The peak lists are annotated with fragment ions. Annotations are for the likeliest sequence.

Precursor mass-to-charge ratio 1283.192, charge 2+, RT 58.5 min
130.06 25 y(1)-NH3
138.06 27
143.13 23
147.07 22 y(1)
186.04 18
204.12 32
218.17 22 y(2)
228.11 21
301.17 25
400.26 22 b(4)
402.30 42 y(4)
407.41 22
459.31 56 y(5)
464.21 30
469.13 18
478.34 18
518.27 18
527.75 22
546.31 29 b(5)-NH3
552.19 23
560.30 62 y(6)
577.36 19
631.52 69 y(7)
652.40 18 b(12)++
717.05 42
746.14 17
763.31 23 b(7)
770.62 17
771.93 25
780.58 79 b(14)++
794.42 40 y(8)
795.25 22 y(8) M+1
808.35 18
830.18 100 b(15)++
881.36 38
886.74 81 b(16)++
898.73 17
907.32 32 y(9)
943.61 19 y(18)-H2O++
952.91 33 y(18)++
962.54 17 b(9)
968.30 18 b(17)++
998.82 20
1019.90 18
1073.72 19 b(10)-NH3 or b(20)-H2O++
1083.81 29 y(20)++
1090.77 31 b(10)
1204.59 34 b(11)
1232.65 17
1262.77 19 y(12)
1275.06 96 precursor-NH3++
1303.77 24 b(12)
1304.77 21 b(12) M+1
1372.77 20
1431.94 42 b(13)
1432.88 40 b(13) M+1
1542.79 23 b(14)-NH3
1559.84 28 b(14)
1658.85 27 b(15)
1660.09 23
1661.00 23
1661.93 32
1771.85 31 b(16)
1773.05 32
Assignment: VGNEYVTK[+14.0157]GQNVQQVIYATGALAK, fairly confident
Modifications: methylation on K8 | Molecular formula: C114H185N31O36 | Theoretical neutral mass: 2564.3599 Da | Share of listed intensity explained: 66% | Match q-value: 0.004 | Protein match: Myosin-7 (MYH7, P12883) | Residues: 406-429 | Taxon: Homo sapiens | Neutral mass: 2564.369 Da | Stretches of unproven order: V1-E4, Y5-V6, K8-G9, A21-L22

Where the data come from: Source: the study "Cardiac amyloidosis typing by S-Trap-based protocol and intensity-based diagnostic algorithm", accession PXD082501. The sample derives from Homo sapiens. Conditions of this sample: material: endomyocardial biopsy, amyloid-rich microdissected area; clinical group: cardiac amyloidosis; extract: S-Trap tryptic digest. Proteins were proteolysed with trypsin. Fragmentation was carried out by HCD, with Orbitrap Fusion as the instrument. Fragment m/z values are accurate only to about 0.5.